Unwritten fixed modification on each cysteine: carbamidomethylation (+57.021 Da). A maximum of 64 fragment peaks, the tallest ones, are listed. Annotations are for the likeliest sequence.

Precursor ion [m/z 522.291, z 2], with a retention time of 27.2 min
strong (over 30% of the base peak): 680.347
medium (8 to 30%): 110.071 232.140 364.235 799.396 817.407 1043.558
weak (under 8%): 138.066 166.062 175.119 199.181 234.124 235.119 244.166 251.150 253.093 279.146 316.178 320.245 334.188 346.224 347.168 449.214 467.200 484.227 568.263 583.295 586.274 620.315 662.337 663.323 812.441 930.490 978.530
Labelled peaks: imm H = 110.071; y1 = 175.119; a2 = 199.181; y2 = 232.140; internal-HP = 235.119; internal-LH = 251.150; internal-HD = 253.093; internal-HPV = 334.188; b3-18 = 346.224; y3 = 347.168; b3 = 364.235; internal-PVHD = 449.214; y4-17 = 467.200; y4 = 484.227; y5 = 583.295; y6-18 = 662.337; y6-17 = 663.323; y6 = 680.347; y7-18 = 799.396; b7 = 812.441; y7 = 817.407; y8 = 930.490
Proposed sequence: ILHPVHDGR
How sure: confident
Modified residues: none; Explained intensity: 90%; Bonds covered: 8 of 8; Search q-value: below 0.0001; Stretches of unproven order: none

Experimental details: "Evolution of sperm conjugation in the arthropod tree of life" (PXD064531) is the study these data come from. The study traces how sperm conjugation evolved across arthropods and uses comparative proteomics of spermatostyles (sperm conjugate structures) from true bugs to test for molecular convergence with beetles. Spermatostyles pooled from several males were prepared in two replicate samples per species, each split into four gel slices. Experimental condition: organism: Cuerna striata; material: spermatostyles (pooled from several males); extract: SDS-PAGE gel slice, in-gel tryptic digest; fraction: gel slice 2. The digestion used trypsin. Data were collected on Orbitrap Fusion Lumos.